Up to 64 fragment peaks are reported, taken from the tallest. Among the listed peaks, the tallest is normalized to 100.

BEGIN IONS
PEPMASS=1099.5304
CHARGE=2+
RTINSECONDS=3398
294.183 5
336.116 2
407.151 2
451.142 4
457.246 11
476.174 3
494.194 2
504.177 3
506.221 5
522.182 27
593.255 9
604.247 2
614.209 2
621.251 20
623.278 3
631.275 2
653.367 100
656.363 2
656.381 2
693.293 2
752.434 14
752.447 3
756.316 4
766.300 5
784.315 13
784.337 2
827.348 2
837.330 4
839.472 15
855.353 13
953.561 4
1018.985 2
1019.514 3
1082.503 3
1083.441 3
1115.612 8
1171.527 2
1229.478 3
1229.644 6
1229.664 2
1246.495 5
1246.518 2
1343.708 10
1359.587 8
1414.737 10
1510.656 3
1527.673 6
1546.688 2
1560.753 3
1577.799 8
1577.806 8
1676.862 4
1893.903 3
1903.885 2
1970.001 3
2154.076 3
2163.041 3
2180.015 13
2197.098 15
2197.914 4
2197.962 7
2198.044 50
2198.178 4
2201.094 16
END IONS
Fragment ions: 294.18 (y2 +FK); 457.25 (y3 +Y); 653.37 (y5 +PV); 752.43 (y6 +V); 839.47 (y7 +S); 1115.61 (y9 +YL); 1229.66 (y10 +N); 1343.71 (y11 +N); 1414.74 (y12 +A); 1577.80 (y13 +Y); 1676.86 (y14 +V); 336.12 (b3 +DGY); 451.14 (b4 +D); 522.18 (b5 +A); 621.25 (b6 +V); 784.32 (b7 +Y); 855.35 (b8 +A); 1083.44 (b10 +NN); 1246.50 (b11 +Y); 1359.59 (b12 +L); 1560.75 (y13-NH3); 504.18 (b5-H2O); 766.30 (b7-H2O); 837.33 (b8-H2O); 1229.48 (b11-NH3); 1527.67 (b14-H2O); 593.26 (a6); 756.32 (a7); 2198.04 (parent)
What it could be: {"DGYDAVYANNYLSVPVYFK": "confident"}
Mass error: +4.3 ppm | Explained intensity: 72% | Cleavages seen: 14 of 18 | Species: Chryseobacterium nematophagum

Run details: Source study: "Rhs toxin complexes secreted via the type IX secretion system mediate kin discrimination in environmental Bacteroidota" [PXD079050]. Biological source: Chryseobacterium nematophagum. Conditions of this sample: material: culture supernatant (secreted proteins); time: overnight culture; extract: TCA precipitation. Peptides were generated by digestion with trypsin. Analysis was carried out on timsTOF HT.